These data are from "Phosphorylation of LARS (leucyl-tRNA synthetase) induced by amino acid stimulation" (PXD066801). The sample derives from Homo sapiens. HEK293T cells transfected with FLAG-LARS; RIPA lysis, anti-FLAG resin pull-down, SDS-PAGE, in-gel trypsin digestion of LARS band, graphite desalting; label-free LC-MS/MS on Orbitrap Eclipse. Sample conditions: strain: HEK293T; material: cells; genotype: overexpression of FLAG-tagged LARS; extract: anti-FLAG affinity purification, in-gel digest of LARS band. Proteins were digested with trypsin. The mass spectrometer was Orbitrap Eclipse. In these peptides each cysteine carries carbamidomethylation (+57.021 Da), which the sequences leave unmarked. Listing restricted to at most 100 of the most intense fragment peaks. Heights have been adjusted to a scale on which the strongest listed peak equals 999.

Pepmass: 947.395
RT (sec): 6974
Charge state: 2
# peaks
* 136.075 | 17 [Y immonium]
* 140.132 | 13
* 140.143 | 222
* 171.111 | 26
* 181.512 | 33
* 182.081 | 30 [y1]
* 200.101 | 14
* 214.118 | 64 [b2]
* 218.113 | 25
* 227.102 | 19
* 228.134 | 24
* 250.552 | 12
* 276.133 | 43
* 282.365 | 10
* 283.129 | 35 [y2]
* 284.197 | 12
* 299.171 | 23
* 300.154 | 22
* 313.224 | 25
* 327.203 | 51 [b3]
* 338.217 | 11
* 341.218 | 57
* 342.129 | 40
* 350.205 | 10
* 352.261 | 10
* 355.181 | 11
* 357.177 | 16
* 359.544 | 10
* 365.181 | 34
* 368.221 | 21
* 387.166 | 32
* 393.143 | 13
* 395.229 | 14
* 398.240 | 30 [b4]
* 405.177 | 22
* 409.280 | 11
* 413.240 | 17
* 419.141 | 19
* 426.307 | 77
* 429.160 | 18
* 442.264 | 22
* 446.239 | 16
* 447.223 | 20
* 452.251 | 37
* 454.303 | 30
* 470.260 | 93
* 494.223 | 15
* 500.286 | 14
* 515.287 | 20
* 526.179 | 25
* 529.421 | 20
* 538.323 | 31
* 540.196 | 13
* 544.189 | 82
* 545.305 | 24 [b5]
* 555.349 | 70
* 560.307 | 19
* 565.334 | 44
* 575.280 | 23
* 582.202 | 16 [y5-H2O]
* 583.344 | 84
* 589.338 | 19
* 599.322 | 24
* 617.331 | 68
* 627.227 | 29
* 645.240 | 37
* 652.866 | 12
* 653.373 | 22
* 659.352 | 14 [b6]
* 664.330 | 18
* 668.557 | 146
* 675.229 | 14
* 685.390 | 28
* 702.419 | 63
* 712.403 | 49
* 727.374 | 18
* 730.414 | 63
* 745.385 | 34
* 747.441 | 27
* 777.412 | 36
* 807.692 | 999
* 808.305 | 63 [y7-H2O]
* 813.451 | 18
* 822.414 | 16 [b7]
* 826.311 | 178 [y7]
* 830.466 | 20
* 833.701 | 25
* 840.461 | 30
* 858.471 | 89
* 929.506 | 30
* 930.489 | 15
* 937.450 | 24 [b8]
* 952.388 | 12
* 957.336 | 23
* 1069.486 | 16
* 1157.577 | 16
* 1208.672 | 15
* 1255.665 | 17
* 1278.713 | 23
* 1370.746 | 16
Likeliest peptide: VNIAFNYDMPEDSDTY
Probability: 90%
Modified residues: none
Formula: C83H116N18O31S
Calculated mass: 1892.7775 Da
Bonds covered: 10 of 15
Source protein: Spliceosome RNA helicase DDX39B (DDX39B, Q13838)
Residues: 356-371
Organism: Homo sapiens
Termini: one end was not made by the enzyme
Residues whose order the peaks leave open: V1-N2, P10-D14